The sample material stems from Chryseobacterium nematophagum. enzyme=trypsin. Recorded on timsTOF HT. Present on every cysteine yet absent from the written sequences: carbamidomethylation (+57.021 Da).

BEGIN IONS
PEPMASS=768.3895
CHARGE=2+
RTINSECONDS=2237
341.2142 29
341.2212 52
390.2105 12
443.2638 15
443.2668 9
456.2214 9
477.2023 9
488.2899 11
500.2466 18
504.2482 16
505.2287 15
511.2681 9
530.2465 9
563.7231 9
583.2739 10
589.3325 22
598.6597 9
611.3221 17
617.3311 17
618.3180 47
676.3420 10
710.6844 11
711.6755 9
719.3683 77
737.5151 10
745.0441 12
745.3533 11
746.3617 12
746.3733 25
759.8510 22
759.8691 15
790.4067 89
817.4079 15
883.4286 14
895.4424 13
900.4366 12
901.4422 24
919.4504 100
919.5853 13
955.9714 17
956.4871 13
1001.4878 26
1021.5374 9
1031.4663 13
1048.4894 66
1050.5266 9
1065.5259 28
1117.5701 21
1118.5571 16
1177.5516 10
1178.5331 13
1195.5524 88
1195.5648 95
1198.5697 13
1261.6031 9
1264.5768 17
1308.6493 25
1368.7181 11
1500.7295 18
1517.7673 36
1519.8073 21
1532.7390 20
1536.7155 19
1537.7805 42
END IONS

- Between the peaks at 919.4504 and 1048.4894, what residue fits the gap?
  A gap of 129.0390 fits glutamate (E), residue mass 129.0426.

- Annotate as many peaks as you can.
  618.3180 (y5), 719.3683 (y6), 790.4067 (y7), 919.4504 (y8), 1048.4894 (y9), 1195.5648 (y10), 1308.6493 (y11), 341.2212 (b3), 488.2899 (b4), 617.3311 (b5), 746.3733 (b6), 817.4079 (b7), 1261.6031 (b11), 500.2466 (y4-NH3), 1031.4663 (y9-NH3), 1177.5516 (y10-H2O), 1178.5331 (y10-NH3), 900.4366 (b8-H2O), 901.4422 (b8-NH3), 1001.4878 (b9-H2O), 589.3325 (a5), 759.8691 (precursor-NH3++), 477.2023 (internal FEEA), 504.2482 (internal NIFE)

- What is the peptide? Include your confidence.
  * INIFEEATTNQQK, firm

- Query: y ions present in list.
  y5, y6, y7, y8, y9, y10 and y11.